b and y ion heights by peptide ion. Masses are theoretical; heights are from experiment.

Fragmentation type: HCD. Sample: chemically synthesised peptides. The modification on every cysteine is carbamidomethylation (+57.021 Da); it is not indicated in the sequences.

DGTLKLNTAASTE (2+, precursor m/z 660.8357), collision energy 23
148.060	33	y1
249.108	100	y2
274.103	12	b3
336.140	56	y3
387.187	8	b4
407.177	18	y4
422.232	9	b8++
457.751	45	b9++
478.214	5	y5
493.269	42	b10++
515.282	5	b5
536.785	15	b11++
574.812	3	y11++
579.262	7	y6
587.309	3	b12++
628.366	11	b6
693.305	3	y7
742.409	12	b7
806.389	5	y8
843.457	18	b8
914.494	41	b9
934.484	11	y9
985.531	79	b10
1047.568	3	y10
1072.563	48	b11
1173.611	5	b12

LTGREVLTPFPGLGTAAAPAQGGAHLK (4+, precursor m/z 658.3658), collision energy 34
147.113	23	y1
215.139	15	b2
260.197	8	y2
291.672	4	y6++
397.256	10	y3
428.262	4	b4
435.756	9	b8++
439.746	70	y9++
484.282	25	b9++
506.279	13	y17+++
525.314	11	y5
557.304	5	b5
582.336	40	y6
621.336	25	y20+++
625.336	9	y14++
656.373	26	b6
659.030	10	y21+++
681.878	4	y15++
710.389	26	y16++
710.394	26	y7
758.915	87	y17++
769.457	30	b7
781.432	22	y8
832.449	11	y18++
870.504	54	b8
878.484	100	y9
931.500	6	y20++
949.521	24	y10
1020.559	22	y11
1091.596	10	y12
1114.625	39	b10
1249.665	9	y14

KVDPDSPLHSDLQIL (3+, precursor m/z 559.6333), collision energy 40
132.102	76	y1
228.171	15	b2
245.186	25	y2
343.198	67	b3
495.256	15	b9++
538.772	9	b10++
555.277	13	b5
596.286	100	b11++
642.309	8	b6
652.828	21	b12++
716.857	10	b13++
739.362	2	b7
825.446	2	y7
852.446	26	b8
989.505	6	b9
1191.564	4	b11
1304.648	3	b12

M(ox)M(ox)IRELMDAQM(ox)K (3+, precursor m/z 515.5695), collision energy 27
147.113	46	y1
282.635	9	b4++
294.148	17	y2
295.078	13	b2
304.639	8	y5++
347.157	28	b5++
370.159	16	y6++
403.699	28	b6++
408.162	5	b3
422.207	12	y3
469.219	18	b7++
493.244	45	y4
526.732	30	b8++
562.251	6	b9++
569.273	24	y9++
608.271	100	y5
625.815	48	y10++
693.306	27	b5
699.333	26	y11++
739.311	45	y6
806.390	25	b6
852.395	8	y7
1123.495	6	b9

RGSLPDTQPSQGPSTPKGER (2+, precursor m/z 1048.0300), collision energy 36
175.119	34	y1
361.183	8	y3
414.246	11	b4
489.278	9	y4
586.331	10	y5
626.326	100	b6
855.432	20	b8
928.485	9	y9
1039.517	85	b10
1167.575	11	b11
1224.597	8	b12
1240.628	21	y12
1469.734	45	y14
1509.729	9	b15
1681.814	7	y16

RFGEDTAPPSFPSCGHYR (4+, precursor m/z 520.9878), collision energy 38
175.119	27	y1
238.124	6	y3++
266.635	3	y4++
304.177	5	b2
338.182	14	y2
361.198	4	b3
390.166	4	y6++
403.182	12	y10+++
435.533	15	y11+++
438.693	60	y7++
475.241	9	y3
490.241	23	b4
512.227	18	y8++
532.263	19	y4
604.269	22	y10++
605.268	85	b5
652.796	32	y11++
688.314	47	y12++
692.293	15	y5
706.315	51	b6
777.353	50	b7
779.325	27	y6
876.378	100	y7
1023.447	15	y8
1110.479	26	y9
1207.531	13	y10

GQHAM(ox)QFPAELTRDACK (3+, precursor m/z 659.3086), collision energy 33
147.113	31	y1
186.087	8	b2
307.143	14	y2
323.146	31	b3
335.142	6	b6++
378.181	13	y3
394.183	25	b4
408.677	7	b7++
432.224	8	y7++
457.203	7	b8++
493.208	4	y4
496.745	6	y8++
532.264	5	y9++
541.219	13	b5
580.790	54	y10++
649.309	9	y5
654.324	18	y11++
669.277	29	b6
718.354	9	y12++
750.356	28	y6
791.871	10	y13++
799.873	8	b14++
816.346	20	b7
827.390	19	y14++
863.440	27	y7
895.919	13	y15++
992.483	31	y8
1063.520	29	y9
1160.573	100	y10
1307.641	10	y11

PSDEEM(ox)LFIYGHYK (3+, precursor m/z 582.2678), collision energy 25
147.113	3	y1
185.092	5	b2
252.632	1	y4++
300.119	3	b3
310.176	9	y2
334.164	14	y5++
390.706	14	y6++
429.162	5	b4
447.235	5	y3
464.240	17	y7++
504.257	28	y4
520.782	3	y8++
558.204	15	b5
594.299	2	y9++
658.821	4	y10++
667.320	100	y5
705.240	58	b6
718.314	6	b12++
723.342	3	y11++
780.404	90	y6
780.856	13	y12++
799.845	2	b13++
818.324	71	b7
824.372	26	y13++
927.472	41	y7
965.392	26	b8
1040.556	8	y8
1078.476	8	b9
1298.561	1	b11

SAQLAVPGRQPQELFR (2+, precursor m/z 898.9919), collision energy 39
159.076	38	b2
175.119	80	y1
287.135	100	b3
322.187	18	y2
400.219	57	b4
435.271	33	y3
471.256	37	b5
537.296	5	y8++
564.314	6	y4
570.325	5	b6
614.333	21	y10++
663.867	4	y11++
699.386	7	y12++
755.928	3	y13++
789.425	36	y6
880.500	5	b9
917.484	14	y7
1008.559	4	b10
1227.659	19	y10
1233.670	4	b12
1362.712	13	b13

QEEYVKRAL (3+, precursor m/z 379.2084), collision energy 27
132.102	11	y1
203.139	2	y2
244.171	6	y4++
258.108	2	b2
293.705	24	y5++
359.240	33	y3
375.237	44	y6++
387.151	2	b3
439.758	22	y7++
487.335	100	y4
502.762	10	b8++
504.280	11	y8++
586.404	43	y5
749.467	15	y6
878.509	3	y7

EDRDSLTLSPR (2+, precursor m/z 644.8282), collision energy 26
175.119	7	y1
272.172	8	y2
359.204	6	y3
516.205	19	b4
522.793	92	y9++
573.336	18	y5
580.307	100	y10++
773.452	19	y7
888.479	15	y8
930.453	8	b8
1017.485	23	b9